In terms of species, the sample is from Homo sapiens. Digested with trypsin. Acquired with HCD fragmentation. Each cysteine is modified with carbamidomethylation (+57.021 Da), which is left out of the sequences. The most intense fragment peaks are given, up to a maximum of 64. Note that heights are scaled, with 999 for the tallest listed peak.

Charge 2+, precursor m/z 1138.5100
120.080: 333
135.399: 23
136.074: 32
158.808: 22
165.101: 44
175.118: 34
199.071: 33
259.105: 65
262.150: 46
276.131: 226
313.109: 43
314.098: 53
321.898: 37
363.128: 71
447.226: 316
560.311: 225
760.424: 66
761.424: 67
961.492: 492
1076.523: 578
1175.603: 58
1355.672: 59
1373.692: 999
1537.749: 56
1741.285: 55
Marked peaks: 175.12 is y1 +R, 262.15 is y2 +S, 447.23 is y4 +GQ, 560.31 is y5 +L, 760.42 is y7 +SL, 961.49 is y9 +SN, 1076.52 is y10 +D, 1373.69 is y13 +PTV, 276.13 is b2 +FQ, 1355.67 is y13-H2O, 259.11 is b2-NH3, 120.08 is Imm-F, 136.07 is Imm-Y, 761.42 is y7 13C
Top candidate: FQSDSSSYPTVDSNSLLGQSR at M+1 (0.90)
Modifications: none
Molecular formula: C95H147N27O38
Theoretical neutral mass: 2274.0400 Da
Explained intensity: 88%
Bond coverage: 9 of 20
From protein: Serine/arginine repetitive matrix protein 2 (SRRM2, Q9UQ35)
Position in protein: 1138-1158
Organism: Homo sapiens
Precursor neutral mass: 2275.005 Da (M+1 peak)
Residues the ladder does not order: F1-Q2, S3-Y8, P9-V11, S13-N14, S15-L16, G18-Q19